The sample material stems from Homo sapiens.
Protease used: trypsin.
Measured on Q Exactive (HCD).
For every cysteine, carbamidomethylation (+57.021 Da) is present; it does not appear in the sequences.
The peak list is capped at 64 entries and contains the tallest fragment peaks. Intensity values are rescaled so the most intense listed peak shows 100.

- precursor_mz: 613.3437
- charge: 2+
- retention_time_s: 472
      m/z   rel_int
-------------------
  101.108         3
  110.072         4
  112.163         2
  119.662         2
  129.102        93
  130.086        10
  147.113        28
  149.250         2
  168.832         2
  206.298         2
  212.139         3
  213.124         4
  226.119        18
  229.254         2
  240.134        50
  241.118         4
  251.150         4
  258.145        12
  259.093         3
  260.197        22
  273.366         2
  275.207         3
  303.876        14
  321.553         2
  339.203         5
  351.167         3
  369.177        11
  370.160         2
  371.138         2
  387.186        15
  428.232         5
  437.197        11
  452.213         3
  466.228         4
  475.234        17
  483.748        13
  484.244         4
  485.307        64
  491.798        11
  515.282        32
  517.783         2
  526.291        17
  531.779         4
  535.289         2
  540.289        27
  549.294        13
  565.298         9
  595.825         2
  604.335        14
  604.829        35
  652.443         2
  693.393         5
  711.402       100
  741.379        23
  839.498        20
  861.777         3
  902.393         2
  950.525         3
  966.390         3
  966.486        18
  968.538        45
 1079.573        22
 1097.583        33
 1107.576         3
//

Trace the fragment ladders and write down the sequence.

Precursor: m/z 613.3437; charge: 2+; neutral mass: 1224.673 Da.

y-ion ladder, read starting at the C-terminus, from H2O plus a proton (19.018):
y1 147.113: +128.095 = K
y2 260.197: +113.084 = L/I
y4 485.307: +225.110 = a gap (could be P + Q, in either order)
y6 711.402: +226.095 = a gap (could be E + P, in either order)
y7 839.498: +128.096 = K
y8 968.538: +129.040 = E
y9 1097.583: +129.045 = E
From the final y ion to the whole peptide (MH+): 128.10 = K

Stepping through the b ions from the N-terminus, beginning from a proton (1.007):
b2 258.145: +257.138 = a gap (could be E + K, or R + T, in either order)
b3 387.186: +129.041 = E
b4 515.282: +128.096 = K
b6 741.379: +226.097 = a gap (could be E + P, in either order)
b8 966.486: +225.107 = a gap (could be P + Q, in either order)
b9 1079.573: +113.087 = L/I
The whole peptide (MH+ - H2O) lies 128.10 above the last b ion, matching K

Partial sequence: KEEK(226.097 Da)(225.107 Da)LK. I and L are not distinguished.

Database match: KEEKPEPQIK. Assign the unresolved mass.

226.097 Da is PE, whose residues add up to 226.095.
225.107 Da is PQ, whose residues add up to 225.111.
The whole peptide comes to 1224.671 Da, against 1224.673 measured.

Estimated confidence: 99%
Peak identities:
711.40  y6
129.10  y1-18
485.31  y4
240.13  b2-18
968.54  y8
604.83  prec-17^2
1097.58  y9
515.28  b4
147.11  y1
540.29  b9^2
741.38  b6
260.20  y2
1079.57  b9
839.50  y7
966.49  b8
226.12  internal-PQ
475.23  b8-17^2
387.19  b3
604.34  prec-18^2
549.29  y9^2
483.75  b8^2
258.15  b2
369.18  b3-18
130.09  y1-17
565.30  internal-PEPQI
339.20  internal-PQI
693.39  y6-18
241.12  b2-17
531.78  b9-17^2
101.11  a1
259.09  internal-EE
950.53  y8-18
452.21  internal-PEPQ
370.16  b3-17